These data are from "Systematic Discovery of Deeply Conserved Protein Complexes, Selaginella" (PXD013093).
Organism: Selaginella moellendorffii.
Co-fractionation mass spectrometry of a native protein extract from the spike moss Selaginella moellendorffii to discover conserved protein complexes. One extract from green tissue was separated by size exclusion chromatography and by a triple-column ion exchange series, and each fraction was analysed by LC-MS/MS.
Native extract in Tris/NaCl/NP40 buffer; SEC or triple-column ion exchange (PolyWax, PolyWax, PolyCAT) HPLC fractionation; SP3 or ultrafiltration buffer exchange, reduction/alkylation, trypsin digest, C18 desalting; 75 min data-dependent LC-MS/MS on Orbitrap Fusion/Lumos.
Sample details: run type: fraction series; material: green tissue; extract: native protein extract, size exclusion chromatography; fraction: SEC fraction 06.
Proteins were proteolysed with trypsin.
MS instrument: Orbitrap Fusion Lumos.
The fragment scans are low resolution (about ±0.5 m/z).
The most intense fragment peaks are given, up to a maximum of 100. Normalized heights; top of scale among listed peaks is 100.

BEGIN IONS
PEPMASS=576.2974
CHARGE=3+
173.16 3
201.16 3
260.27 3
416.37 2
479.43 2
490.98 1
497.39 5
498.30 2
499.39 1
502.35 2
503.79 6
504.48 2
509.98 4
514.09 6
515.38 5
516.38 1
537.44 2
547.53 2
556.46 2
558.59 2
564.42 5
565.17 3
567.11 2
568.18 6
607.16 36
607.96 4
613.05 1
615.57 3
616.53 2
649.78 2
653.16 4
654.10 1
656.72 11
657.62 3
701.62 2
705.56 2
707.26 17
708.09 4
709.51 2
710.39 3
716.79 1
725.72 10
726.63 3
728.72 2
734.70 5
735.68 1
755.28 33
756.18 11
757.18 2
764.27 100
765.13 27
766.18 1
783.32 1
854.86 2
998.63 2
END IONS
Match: SLNTVWAQHLSDDLK 0.90
Chemical formula: C76H119N21O25
Theoretical neutral mass: 1725.8686 Da
Mass error: +1.0 ppm
Intensity explained: 56%
Bond coverage: 6 of 14
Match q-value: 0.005
Measured neutral mass: 1725.870 Da
Order not shown by the fragments: S1-L2, A7-D13, L14-K15
Peak labels: 173.16 (a2); 201.16 (b2); 260.27 (y2); 497.39 (b5-H2O); 498.30 (b5-H2O isotope); 514.09 (y9 2+); 515.38 (b5); 516.38 (b5 isotope); 607.16 (y10 2+); 656.72 (y11 2+); 707.26 (y12 2+); 725.72 (b13-H2O 2+ or b13-NH3 2+); 734.70 (b13 2+); 764.27 (y13 2+)